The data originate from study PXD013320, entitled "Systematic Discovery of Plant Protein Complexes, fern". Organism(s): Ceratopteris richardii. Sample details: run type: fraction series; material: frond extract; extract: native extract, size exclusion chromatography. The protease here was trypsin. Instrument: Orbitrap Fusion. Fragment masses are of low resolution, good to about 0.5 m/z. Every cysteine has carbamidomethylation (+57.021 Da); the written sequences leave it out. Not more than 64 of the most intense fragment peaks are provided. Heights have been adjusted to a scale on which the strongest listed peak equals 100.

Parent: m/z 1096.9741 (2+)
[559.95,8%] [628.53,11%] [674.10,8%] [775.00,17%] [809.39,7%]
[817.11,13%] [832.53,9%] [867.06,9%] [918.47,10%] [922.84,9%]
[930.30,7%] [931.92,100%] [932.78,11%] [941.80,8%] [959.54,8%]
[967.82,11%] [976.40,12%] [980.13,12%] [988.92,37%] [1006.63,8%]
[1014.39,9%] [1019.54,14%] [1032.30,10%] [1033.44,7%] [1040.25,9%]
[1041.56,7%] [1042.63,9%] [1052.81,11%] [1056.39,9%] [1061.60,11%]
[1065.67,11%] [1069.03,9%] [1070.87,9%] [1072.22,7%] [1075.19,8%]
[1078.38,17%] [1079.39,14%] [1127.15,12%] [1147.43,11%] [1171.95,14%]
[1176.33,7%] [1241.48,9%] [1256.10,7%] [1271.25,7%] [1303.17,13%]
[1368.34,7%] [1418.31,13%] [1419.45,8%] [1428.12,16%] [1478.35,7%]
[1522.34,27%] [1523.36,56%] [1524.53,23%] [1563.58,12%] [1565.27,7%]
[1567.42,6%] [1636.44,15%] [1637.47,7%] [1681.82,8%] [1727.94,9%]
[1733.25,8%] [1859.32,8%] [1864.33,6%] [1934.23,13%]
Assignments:
930.30 → y8
1303.17 → y11
1418.31 → y12
1565.27 → y13
1636.44 → y14
931.92 → y16 2+
988.92 → y17 2+
775.00 → b7
1733.25 → b15
922.84 → y16-H2O 2+
1419.45 → y12 isotope
1637.47 → y14 isotope
Suggested sequence: SENPEAM[+15.9949]DEDEVEEIAEIK (0.99)
Mods: oxidation on M7; Theoretical neutral mass: 2191.9315 Da; Precursor error: +1.0 ppm; Intensity explained: 29%; Bonds covered: 8 of 18; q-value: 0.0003; Organism: Ceratopteris richardii; Order taken from the database: S1-E2, P4-E5, E9-E11, V12-I15, A16-K19